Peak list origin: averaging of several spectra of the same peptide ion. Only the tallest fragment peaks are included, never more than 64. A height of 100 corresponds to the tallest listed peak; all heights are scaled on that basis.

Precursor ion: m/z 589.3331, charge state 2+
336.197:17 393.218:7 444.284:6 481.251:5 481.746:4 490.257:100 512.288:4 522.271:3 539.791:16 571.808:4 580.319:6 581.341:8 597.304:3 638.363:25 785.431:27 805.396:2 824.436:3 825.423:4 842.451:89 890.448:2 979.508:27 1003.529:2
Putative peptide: VVHGFGHGVLR (high, 99%)
Elemental formula: C54H84N18O12
Matched intensity: 95%
Backbone bonds with an ion: 9 of 10
Residues whose order the peaks leave open: G8-V9
Ions assigned:
336.197 17 b3+
393.218 7 b4+
444.284 6 y4+
481.251 5 none
481.746 4 y9-NH3++
490.257 100 y9++
512.288 4 none
522.271 3 b5-H2O+
539.791 16 y10++
571.808 4 none
580.319 6 p-H2O++
581.341 8 y5+
597.304 3 b6+
638.363 25 y6+
785.431 27 y7+
805.396 2 none
824.436 3 none
825.423 4 y8-NH3+
842.451 89 y8+
890.448 2 b9+
979.508 27 y9+
1003.529 2 b10+

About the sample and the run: Material from Zea mays was analysed. Fragmented using CID.